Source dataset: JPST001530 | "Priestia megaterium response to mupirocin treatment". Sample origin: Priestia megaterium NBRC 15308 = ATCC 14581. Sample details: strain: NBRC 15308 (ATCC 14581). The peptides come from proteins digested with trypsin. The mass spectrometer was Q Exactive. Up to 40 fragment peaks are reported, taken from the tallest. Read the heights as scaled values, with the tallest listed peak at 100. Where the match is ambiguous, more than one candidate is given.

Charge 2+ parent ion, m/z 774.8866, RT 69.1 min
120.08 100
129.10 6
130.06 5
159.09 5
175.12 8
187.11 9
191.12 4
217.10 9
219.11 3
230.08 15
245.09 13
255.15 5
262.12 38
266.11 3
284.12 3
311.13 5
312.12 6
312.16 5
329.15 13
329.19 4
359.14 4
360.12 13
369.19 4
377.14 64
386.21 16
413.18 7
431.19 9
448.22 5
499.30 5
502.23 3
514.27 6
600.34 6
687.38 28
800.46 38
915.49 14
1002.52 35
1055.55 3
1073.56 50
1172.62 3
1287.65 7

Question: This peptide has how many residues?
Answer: A total of 15 residues.

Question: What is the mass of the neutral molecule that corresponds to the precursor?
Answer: From (m/z − 1.00728) × 2 we get 1547.759 Da.

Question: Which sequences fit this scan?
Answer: FNDVASDISTLGGPR
Confidence: confident

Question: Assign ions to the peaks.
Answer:
imm(F)	120.08
y1	175.12
internal-ND	230.08
b2-NH3	245.09
y2-NH3	255.15
b2	262.12
y3-NH3	312.16
internal-NDV	329.15
b3-H2O	359.14
b3-NH3	360.12
y4-NH3	369.19
b3	377.14
y4	386.21
y5	499.30
y6	600.34
y7	687.38
y8	800.46
y9	915.49
y10	1002.52
y11-H2O	1055.55
y11	1073.56
y12	1172.62
y13	1287.65